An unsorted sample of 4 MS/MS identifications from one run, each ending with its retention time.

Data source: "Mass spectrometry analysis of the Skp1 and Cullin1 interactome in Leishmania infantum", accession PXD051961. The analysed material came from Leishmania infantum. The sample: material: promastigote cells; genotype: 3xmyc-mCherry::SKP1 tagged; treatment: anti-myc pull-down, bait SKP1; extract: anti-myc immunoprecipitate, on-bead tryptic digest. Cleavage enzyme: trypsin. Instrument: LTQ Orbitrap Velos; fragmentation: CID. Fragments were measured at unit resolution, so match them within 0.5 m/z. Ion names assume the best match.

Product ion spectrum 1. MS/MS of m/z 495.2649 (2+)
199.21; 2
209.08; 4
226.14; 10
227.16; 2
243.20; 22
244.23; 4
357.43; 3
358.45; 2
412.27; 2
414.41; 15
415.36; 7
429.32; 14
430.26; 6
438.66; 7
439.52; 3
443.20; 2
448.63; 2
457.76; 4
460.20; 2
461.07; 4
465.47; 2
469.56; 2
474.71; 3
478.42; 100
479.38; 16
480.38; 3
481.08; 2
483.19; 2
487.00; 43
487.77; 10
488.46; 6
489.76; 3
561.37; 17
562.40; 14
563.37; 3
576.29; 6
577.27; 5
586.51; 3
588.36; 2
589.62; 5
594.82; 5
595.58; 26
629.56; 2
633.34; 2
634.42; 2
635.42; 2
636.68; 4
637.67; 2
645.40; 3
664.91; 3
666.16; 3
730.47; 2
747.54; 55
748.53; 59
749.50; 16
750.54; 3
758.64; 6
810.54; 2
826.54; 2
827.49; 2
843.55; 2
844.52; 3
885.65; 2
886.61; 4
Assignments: 226.14 b2-NH3; 243.20 b2; 357.43 y3; 412.27 b3-NH3; 414.41 y4; 429.32 b3; 561.37 y5; 576.29 b4; 633.34 b5; 747.54 y6; 843.55 b7
Candidates, best first:
#1 NQWFGPLK [99%]
Eluted at 25.8 min

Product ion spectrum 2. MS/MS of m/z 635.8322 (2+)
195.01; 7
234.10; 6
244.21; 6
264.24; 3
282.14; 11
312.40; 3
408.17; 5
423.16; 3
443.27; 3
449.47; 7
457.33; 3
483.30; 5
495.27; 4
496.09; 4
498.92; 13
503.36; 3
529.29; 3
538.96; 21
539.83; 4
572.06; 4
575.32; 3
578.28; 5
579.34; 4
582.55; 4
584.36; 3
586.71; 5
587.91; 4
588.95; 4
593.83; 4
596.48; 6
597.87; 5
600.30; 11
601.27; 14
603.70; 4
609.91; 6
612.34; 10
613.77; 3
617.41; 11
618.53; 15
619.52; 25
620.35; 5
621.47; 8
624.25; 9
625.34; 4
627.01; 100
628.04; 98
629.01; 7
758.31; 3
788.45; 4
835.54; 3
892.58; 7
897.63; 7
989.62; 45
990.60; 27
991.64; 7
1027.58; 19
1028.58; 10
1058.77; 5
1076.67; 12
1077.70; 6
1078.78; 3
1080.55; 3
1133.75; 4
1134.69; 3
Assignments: 244.21 y2; 264.24 b3-H2O; 282.14 b3; 483.30 y5; 538.96 y12^2; 620.35 b7; 627.01 parent-H2O^2; 788.45 b9; 835.54 y9; 892.58 y10; 989.62 y11; 990.60 y11 isotope; 1027.58 b12; 1028.58 b12 isotope; 1076.67 y12; 1077.70 y12 isotope; 1133.75 y13; 1134.69 y13 isotope
Candidates, best first:
#1 HGSPGPSPAPAAPK [99%]
Eluted at 5.3 min

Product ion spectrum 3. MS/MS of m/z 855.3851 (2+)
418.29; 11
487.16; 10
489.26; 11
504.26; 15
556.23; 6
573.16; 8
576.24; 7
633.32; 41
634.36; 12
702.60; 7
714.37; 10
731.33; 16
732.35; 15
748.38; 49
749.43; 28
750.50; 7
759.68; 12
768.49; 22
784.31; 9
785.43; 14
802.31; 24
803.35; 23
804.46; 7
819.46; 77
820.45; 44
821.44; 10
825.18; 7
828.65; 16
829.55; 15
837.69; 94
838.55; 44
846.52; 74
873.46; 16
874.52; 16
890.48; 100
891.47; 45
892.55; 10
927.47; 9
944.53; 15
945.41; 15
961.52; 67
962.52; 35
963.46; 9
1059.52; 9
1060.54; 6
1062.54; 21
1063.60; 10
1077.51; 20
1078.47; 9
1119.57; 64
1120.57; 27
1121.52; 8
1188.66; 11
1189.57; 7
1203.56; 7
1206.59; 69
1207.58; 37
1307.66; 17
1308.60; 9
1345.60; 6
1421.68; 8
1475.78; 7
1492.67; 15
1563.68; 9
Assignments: 418.29 y4; 487.16 b5-NH3; 489.26 y5; 504.26 b5; 573.16 b6-H2O; 576.24 y6; 633.32 y7; 634.36 y7 isotope; 702.60 y16-H2O^2; 731.33 b8-H2O or y8-NH3; 748.38 y8; 768.49 y17^2; 802.31 b9-H2O or y9-NH3; 819.46 y9; 846.52 parent-H2O^2; 873.46 b10-H2O or y10-NH3; 890.48 y10; 944.53 y11-NH3 or b11-H2O; 945.41 b11-NH3; 961.52 y11; 1059.52 b12-H2O; 1062.54 y12; 1063.60 y12 isotope; 1077.51 b12; 1078.47 b12 isotope; 1119.57 y13; 1120.57 y13 isotope; 1188.66 y14-H2O; 1203.56 b14-H2O; 1206.59 y14; 1207.58 y14 isotope; 1307.66 y15; 1308.60 y15 isotope; 1345.60 b16-H2O; 1421.68 y16; 1475.78 b17-NH3; 1492.67 b17; 1563.68 b18
Candidates, best first:
#1 SSNNTSGTAAADGSAAEAK [99%]
Eluted at 5.3 min

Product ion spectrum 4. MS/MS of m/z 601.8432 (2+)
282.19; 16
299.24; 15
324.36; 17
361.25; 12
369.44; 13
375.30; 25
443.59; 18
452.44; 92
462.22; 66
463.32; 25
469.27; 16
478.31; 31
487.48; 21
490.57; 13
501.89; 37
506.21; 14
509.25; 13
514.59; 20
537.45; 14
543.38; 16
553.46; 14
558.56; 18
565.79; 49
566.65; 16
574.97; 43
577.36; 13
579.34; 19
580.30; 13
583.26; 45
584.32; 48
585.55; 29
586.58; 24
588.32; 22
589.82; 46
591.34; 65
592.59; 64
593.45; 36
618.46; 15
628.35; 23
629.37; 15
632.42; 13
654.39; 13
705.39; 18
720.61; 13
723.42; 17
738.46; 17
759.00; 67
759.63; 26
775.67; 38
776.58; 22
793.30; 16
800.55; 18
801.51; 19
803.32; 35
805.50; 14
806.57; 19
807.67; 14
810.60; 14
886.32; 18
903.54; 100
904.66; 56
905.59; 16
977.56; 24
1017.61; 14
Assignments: 282.19 b3-NH3; 299.24 b3; 375.30 y3; 462.22 y4; 463.32 y4 isotope; 592.59 parent-H2O^2; 628.35 b6; 723.42 b7-H2O; 775.67 y7; 776.58 y7 isotope; 1017.61 y9
Candidates, best first:
#1 NALESLLSVTR [98%]
Eluted at 35.4 min